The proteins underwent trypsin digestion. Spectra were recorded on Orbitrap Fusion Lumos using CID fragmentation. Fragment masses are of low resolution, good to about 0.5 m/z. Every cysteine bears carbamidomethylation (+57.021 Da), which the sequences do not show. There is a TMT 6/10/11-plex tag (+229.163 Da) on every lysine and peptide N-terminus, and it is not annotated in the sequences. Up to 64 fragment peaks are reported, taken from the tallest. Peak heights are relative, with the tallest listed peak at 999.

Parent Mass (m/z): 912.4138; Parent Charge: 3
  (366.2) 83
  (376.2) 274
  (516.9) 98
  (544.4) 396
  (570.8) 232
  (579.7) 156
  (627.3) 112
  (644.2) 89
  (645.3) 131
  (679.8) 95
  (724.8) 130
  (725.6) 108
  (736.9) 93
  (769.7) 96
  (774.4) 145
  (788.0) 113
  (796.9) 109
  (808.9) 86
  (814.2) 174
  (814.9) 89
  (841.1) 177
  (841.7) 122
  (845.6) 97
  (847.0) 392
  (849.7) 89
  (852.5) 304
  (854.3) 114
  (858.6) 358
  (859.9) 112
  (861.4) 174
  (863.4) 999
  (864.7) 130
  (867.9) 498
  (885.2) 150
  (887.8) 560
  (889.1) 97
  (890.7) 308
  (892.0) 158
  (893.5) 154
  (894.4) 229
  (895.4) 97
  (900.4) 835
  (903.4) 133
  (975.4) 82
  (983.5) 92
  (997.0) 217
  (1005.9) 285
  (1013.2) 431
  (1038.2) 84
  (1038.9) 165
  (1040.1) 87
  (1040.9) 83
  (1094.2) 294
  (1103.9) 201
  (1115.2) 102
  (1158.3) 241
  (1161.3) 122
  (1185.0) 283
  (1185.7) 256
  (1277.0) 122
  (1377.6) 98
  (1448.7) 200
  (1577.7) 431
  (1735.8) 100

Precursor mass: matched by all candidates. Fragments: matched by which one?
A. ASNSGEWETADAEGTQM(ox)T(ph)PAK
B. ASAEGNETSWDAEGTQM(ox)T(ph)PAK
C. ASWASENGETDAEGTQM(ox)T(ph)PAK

C
How many b and y ions does each candidate match? 13 for A, 13 for B and 18 for C.

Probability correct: 99%
Fragment assignments:
376.2  y1
516.9  b8^2+
544.4  y3
627.3  y4-98 or b4-18
645.3  b4
679.8  y10^2+
724.8  b12^2+
774.4  y5-98
788.0  y12^2+
808.9  b14-18^2+
852.5  y13^2+
854.3  y5-18
861.4  b6
889.1  y15-98^2+
975.4  b7
983.5  y6-17
997.0  y17-98^2+ or b17-18^2+
1005.9  b17^2+
1158.3  y8
1377.6  b11
1448.7  b12
1577.7  b13
1735.8  b15